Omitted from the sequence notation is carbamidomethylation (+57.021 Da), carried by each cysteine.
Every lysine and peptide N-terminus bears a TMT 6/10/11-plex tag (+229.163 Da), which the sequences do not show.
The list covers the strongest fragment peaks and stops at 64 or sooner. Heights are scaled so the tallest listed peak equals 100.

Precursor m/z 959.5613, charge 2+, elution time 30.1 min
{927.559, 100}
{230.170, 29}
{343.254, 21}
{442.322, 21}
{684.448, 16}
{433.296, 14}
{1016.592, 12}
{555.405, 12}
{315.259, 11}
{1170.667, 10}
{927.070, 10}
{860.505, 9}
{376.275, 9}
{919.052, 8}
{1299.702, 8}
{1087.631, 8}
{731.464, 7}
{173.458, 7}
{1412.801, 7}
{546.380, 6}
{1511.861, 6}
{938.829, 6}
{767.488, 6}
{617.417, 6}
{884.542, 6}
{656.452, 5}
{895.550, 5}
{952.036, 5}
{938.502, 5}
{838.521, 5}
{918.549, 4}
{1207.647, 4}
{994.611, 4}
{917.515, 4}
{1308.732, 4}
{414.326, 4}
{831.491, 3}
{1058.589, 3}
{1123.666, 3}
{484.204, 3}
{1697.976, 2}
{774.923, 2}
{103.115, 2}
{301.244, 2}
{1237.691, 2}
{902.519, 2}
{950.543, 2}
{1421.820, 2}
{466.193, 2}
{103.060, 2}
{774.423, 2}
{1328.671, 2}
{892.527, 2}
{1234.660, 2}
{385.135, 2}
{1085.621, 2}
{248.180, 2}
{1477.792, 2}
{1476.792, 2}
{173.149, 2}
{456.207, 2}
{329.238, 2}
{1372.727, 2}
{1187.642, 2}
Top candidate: IVLEM[Oxidation]AGVENALGK
Confidence: 0.99
Modifications: oxidation on M5 | Monoisotopic mass: 1917.1011 Da | Precursor error: +3.6 ppm | Intensity explained: 78% | Bond coverage: 12 of 13 | Residues the ladder does not order: G7-V8
Ion assignments: intact tag 230.170, a1 315.259, b1 343.254, y1 376.275, a2 414.326, y2 433.296, b2 442.322, y3 546.380, b3 555.405, y4 617.417, a4 656.452, b4 684.448, y5 731.464, b5-CH4SO 767.488, b5 831.491, b6-CH4SO 838.521, y6 860.505, b6 902.519, prec-CH4SO²⁺ 927.559, prec-H2O²⁺ 950.543, b8-CH4SO 994.611, y8 1016.592, y9 1087.631, y10-CH4SO 1170.667, b9 1187.642, y10 1234.660, b10-CH4SO 1237.691, y11-CH4SO 1299.702, b11-CH4SO 1308.732, b11 1372.727, y12-CH4SO 1412.801, b12-CH4SO 1421.820, y12 1476.792, y12 isotope 1477.792, y13-CH4SO 1511.861

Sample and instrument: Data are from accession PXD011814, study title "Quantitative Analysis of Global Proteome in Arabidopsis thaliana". Material from Arabidopsis thaliana was analysed. Sample conditions: material: seedling. Digested with trypsin. MS2 spectra: HCD, acquired on Q Exactive.